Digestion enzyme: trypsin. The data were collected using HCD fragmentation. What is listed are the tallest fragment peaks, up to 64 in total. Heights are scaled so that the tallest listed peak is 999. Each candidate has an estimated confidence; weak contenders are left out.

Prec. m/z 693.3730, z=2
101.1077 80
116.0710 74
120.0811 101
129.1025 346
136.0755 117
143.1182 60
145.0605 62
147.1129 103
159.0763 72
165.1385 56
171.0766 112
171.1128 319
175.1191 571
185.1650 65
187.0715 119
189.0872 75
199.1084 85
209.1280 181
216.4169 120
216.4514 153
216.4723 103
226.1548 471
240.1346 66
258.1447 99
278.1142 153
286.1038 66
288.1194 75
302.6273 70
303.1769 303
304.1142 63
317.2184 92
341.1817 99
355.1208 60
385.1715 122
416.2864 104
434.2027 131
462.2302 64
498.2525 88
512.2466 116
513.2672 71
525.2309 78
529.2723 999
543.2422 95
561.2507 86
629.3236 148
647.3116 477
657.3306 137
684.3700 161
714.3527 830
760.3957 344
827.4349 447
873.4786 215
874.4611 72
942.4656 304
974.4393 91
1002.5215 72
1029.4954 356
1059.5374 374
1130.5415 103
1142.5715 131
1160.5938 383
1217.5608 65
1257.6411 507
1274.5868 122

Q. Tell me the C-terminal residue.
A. R, that is, arginine.

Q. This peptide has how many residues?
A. Length: 13 residues.

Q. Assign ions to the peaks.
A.
mz,ion
175.1191,y1 +R
462.2302,y4 +TAD
647.3116,y6 +GQ
760.3957,y7 +L
873.4786,y8 +L
1002.5215,y9 +E
1059.5374,y10 +G
1160.5938,y11 +T
1257.6411,y12 +P
629.3236,y12²⁺
226.1548,b2 +KP
513.2672,b5 +TGE
1142.5715,y11-H2O
209.1280,b2-NH3
101.1077,a1
684.3700,parent-H2O²⁺
288.1194,TGE internal
385.1715,PTGE internal
498.2525,PTGEL internal

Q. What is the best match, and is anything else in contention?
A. KPTGELLGQTADR
Probability: 0.99
Apparently also in the isolation window: LGSTSDLGQPEQR (2+, m/z 694.34): b2 171.1128, b3 258.1447, y2 303.1769, y4 529.2723, b6 561.2507, y5 657.3306, y6 714.3527, y7 827.4349, y8 942.4656, y9 1029.4954, y10 1130.5415